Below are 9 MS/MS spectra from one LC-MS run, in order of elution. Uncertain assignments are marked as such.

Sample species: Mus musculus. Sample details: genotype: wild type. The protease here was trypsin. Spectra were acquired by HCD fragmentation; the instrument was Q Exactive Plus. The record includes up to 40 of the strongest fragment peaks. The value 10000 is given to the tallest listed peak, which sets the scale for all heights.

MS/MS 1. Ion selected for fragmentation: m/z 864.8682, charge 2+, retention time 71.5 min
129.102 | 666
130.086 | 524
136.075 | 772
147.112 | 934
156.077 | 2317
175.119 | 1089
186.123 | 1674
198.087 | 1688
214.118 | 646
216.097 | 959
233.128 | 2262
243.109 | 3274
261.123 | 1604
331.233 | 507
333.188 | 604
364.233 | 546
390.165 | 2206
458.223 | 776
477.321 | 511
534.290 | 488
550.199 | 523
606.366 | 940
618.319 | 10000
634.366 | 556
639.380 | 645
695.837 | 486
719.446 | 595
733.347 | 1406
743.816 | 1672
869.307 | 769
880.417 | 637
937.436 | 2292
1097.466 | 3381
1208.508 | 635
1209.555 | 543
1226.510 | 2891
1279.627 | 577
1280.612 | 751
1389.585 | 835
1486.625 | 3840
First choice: [Carbamidomethyl]-ANPYEC[Carbamidomethyl]GFDPTSSAR (likely)
Precursor neutral mass: 1727.722 Da
What each peak is:
- 618.319: y6
- 1486.625: y13
- 1097.466: y10
- 243.109: b2
- 1226.510: y11
- 937.436: y9
- 233.128: int. PY-CO
- 390.165: int. PYE
- 743.816: y13^2
- 261.123: int. PY
- 733.347: y7
- 175.119: y1
- 1389.585: y12
- 136.075: immonium Y
- 880.417: y8
- 1208.508: y11-H2O
- 333.188: y3
- 550.199: int. PYEC[Carbamidomethyl]

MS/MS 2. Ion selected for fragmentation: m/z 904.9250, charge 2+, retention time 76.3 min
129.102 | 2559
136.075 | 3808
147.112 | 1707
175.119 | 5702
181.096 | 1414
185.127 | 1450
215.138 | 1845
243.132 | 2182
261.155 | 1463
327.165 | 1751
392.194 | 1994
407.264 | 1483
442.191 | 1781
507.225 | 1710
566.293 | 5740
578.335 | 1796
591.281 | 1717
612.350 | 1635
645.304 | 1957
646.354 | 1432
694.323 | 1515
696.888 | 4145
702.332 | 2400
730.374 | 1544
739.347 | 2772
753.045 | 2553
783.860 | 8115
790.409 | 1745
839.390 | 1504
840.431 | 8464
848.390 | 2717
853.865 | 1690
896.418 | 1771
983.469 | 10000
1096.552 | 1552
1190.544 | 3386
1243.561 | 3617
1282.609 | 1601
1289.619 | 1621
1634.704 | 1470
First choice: IEYNVEH[Carbamidomethyl]SVDYVER (toss-up); else IEYNVE[Carbamidomethyl]HSVDYVER (long shot); else IEYNVEHSVD[Carbamidomethyl]YVER (long shot)
Positional isomers that this scan does not fully resolve.
Precursor neutral mass: 1807.835 Da
What each peak is (first sequence):
- 783.860: y12^2
- 566.293: y4
- 175.119: y1
- 136.075: immonium Y
- 1243.561: b10
- 1190.544: y9
- 848.390: y13^2
- 702.332: y11^2
- 243.132: b2
- 645.304: y10^2
- 215.138: a2
- 896.418: p-NH3^2
- 1289.619: y10
- 839.390: y13-H2O^2
- 1634.704: b13

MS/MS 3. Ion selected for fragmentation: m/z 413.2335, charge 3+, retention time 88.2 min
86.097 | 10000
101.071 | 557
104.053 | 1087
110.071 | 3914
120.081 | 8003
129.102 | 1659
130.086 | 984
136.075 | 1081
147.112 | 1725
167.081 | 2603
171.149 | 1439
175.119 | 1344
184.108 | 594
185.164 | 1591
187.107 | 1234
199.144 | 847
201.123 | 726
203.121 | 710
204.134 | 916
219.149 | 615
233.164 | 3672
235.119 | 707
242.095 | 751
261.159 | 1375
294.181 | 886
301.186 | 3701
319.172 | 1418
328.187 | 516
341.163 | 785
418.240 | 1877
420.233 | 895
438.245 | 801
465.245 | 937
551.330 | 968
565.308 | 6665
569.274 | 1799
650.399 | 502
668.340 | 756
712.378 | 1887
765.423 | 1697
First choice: QMVIDVLHPGK selected as M+1 (very likely)
Intensity explained: 50%
Bonds covered: 7 of 10
Precursor neutral mass: 1236.679 Da (M+1 peak)
What each peak is:
- 86.097: immonium L/I
- 110.071: immonium H
- 301.186: y3
- 569.274: b5-H2O
- 147.112: y1
- 765.423: y7
- 129.102: y1-H2O
- 187.107: y2-NH3
- 104.053: immonium M
- 130.086: y1-NH3
- 551.330: y5
- 465.245: int. DVLH
- 204.134: y2
- 420.233: y4-H2O
- 438.245: y4
- 341.163: b3-H2O
- 668.340: b6-H2O
- 242.095: b2-H2O
- 235.119: int. HP
- 101.071: a1
- 328.187: int. VID
- 650.399: y6

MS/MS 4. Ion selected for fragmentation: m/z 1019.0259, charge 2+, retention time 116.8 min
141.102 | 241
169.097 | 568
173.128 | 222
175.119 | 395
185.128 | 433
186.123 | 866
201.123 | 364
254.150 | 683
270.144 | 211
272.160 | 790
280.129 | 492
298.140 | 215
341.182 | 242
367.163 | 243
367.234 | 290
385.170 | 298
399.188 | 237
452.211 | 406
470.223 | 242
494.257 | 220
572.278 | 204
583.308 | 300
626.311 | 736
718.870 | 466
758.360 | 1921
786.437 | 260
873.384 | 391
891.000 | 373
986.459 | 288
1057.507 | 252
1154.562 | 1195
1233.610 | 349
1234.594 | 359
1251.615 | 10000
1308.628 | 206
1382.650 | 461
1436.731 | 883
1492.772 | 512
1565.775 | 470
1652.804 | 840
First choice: LASLSEK[Carbamidomethyl]PPAIDWAYYR (very likely)
Intensity explained: 81%
Bonds covered: 12 of 16
Organism: Mus musculus
Precursor neutral mass: 2036.037 Da
What each peak is:
- 1251.615: y10
- 758.360: y5
- 1154.562: y9
- 1436.731: y11
- 1652.804: y13
- 272.160: b3
- 626.311: y10^2
- 254.150: b3-H2O
- 169.097: int. PA
- 1565.775: y12
- 718.870: y11^2
- 185.128: b2
- 175.119: y1
- 873.384: y6
- 201.123: int. SL
- 1234.594: y10-NH3
- 1233.610: y10-H2O
- 583.308: b6-H2O
- 367.234: b4-H2O
- 786.437: b7
- 1057.507: y8
- 141.102: int. PA-CO
- 173.128: int. SL-CO
- 494.257: int. PPAID
- 572.278: y4

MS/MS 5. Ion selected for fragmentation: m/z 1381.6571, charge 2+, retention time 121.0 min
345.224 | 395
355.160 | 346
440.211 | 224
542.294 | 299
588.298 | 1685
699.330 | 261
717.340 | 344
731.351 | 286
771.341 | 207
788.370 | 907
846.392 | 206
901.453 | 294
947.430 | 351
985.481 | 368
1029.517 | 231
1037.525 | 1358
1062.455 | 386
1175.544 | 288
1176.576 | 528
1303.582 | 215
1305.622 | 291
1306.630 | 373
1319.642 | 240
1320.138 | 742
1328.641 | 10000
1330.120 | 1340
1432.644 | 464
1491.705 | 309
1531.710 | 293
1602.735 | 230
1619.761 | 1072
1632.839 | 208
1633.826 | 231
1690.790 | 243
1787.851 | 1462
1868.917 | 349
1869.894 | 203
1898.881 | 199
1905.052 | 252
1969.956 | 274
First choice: [Acetyl]-ITGTNAEVM[Oxidation]PAQWEFQIGPC[Carbamidomethyl]EGIR (long shot)
Precursor neutral mass: 2761.300 Da
What each peak is:
- 1787.851: y15
- 1619.761: y13
- 788.370: y7
- 1176.576: y10
- 345.224: y3
- 1306.630: y11 13C
- 1491.705: y12
- 901.453: y8
- 1305.622: y11
- 731.351: y6
- 1969.956: y17-CH4SO
- 1690.790: y14
- 1029.517: y9
- 1602.735: y13-NH3
- 771.341: y7-NH3

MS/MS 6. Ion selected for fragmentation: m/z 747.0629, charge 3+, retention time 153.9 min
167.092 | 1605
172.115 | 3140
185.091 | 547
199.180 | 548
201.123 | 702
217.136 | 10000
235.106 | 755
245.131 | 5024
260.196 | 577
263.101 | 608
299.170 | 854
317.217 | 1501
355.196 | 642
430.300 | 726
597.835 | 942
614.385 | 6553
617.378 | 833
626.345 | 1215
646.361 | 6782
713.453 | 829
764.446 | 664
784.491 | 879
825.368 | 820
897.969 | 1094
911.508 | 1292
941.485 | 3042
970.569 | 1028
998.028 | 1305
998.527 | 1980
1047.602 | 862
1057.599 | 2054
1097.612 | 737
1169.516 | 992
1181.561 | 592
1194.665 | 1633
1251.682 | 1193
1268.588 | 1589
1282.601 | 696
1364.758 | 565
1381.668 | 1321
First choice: MLISSEDVLH[Carbamidomethyl]SWAVPSLGLK (likely)
Precursor neutral mass: 2238.167 Da
What each peak is:
- 217.136: a2
- 614.385: y6
- 245.131: b2
- 941.485: y17^2
- 1057.599: y10
- 998.527: y18^2 13C
- 317.217: y3
- 998.028: y18^2
- 626.345: y11^2
- 1251.682: y11
- 897.969: y16^2
- 970.569: y9
- 784.491: y8
- 713.453: y7
- 430.300: y4
- 201.123: int. IS
- 355.196: int. AVPS
- 260.196: y2
- 1364.758: y12
- 185.091: int. PS

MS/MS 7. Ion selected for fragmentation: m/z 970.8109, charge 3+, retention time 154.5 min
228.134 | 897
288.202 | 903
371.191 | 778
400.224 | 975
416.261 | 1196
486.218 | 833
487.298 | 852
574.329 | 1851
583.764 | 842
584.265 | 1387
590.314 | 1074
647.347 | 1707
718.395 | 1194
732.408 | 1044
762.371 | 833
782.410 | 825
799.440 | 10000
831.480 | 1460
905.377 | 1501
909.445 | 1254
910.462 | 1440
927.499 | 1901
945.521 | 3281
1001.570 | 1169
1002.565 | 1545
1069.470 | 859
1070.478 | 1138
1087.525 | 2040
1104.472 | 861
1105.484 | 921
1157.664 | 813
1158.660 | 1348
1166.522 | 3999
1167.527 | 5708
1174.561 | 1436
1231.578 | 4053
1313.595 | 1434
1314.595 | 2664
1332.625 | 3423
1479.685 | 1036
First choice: VPFIFNINPATTN[Deamidated]FTGSC[Carbamidomethyl]QPQSAQLR selected as M+1 (likely); else VPFIFNINPATTNFTGSC[Carbamidomethyl]QPQSAQLR selected as M+2 (long shot)
Either deamidation, or the instrument picked a heavier isotope.
Organism: Mus musculus
Precursor neutral mass: 2909.411 Da (M+1 peak)
What each peak is (first sequence):
- 799.440: y7
- 1231.578: y11
- 1332.625: y12
- 945.521: b8
- 1087.525: y9
- 927.499: y8
- 574.329: y5
- 831.480: b7
- 910.462: y8-NH3
- 1174.561: y10
- 416.261: y3
- 718.395: b6
- 732.408: int. PFIFNI
- 1479.685: y13
- 400.224: y7^2
- 288.202: y2
- 228.134: int. NI
- 487.298: y4
- 486.218: int. PATTN[Deamidated]
- 782.410: y7-NH3
- 371.191: int. PATT

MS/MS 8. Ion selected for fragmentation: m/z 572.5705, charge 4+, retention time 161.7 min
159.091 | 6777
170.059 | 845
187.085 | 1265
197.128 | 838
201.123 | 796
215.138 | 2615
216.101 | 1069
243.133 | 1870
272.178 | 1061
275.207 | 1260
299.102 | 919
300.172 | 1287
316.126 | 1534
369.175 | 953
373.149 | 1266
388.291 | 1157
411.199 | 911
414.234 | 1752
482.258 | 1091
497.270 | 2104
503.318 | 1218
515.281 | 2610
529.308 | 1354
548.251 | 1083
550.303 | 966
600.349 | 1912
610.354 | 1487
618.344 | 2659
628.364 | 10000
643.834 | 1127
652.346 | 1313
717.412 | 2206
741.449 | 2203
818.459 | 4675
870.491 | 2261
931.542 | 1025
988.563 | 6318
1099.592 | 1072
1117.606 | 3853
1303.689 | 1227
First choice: KN[Deamidated]GLTLIELWEGLTVDDIKK selected as M+1 (very likely)
Intensity explained: 85%
Bonds covered: 15 of 19
Organism: Mus musculus
Precursor neutral mass: 2286.253 Da (M+1 peak)
What each peak is:
- 628.364: b6
- 159.091: immonium W
- 988.563: y9
- 818.459: y7
- 1117.606: y10
- 618.344: y5
- 215.138: int. LT
- 515.281: b5
- 870.491: b8
- 717.412: y6
- 741.449: b7
- 497.270: b5-H2O
- 243.133: int. IE
- 414.234: b4
- 316.126: int. WE
- 610.354: b6-H2O
- 652.346: y11^2
- 300.172: int. LW
- 373.149: int. WEG
- 275.207: y2
- 1303.689: y11
- 503.318: y4
- 388.291: y3
- 643.834: y11-NH3^2
- 1099.592: y10-H2O
- 931.542: y8
- 550.303: y10-H2O^2
- 197.128: int. LT-H2O
- 201.123: int. TV

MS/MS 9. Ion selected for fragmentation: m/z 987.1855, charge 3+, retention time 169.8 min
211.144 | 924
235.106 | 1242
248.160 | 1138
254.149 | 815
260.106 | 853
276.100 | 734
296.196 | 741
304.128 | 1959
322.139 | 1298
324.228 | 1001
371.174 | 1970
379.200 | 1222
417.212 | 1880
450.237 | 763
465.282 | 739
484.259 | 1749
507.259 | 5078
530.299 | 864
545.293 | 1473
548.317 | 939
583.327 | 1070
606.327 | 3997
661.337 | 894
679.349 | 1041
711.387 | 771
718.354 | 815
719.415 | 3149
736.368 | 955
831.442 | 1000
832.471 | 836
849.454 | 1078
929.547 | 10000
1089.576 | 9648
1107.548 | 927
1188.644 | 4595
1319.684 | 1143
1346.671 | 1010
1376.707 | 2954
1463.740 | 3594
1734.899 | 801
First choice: YASILMGISNGVGTLSGM[Oxidation]VC[Carbamidomethyl]PIIVGAMTK selected as M+3 (likely); else YASILM[Oxidation]GISNGVGTLSGMVC[Carbamidomethyl]PIIVGAMTK selected as M+3 (long shot)
Positional isomers that this scan does not fully resolve.
Precursor neutral mass: 2958.535 Da (M+3 peak)
What each peak is (first sequence):
- 929.547: y9
- 1089.576: y10
- 507.259: y5
- 1188.644: y11
- 606.327: y6
- 719.415: y7
- 371.174: int. C[Carbamidomethyl]PI
- 304.128: b3-H2O
- 417.212: b4-H2O
- 484.259: int. C[Carbamidomethyl]PII
- 545.293: y10^2
- 322.139: b3
- 235.106: b2
- 379.200: y3
- 248.160: y2
- 849.454: b8
- 679.349: b6
- 1346.671: b14-H2O
- 324.228: int. PII
- 831.442: b8-H2O
- 736.368: b7
- 1107.548: b11
- 211.144: int. PI
- 661.337: b6-H2O
- 530.299: b5-H2O
- 260.106: int. VC[Carbamidomethyl]
- 718.354: b7-H2O
- 450.237: y4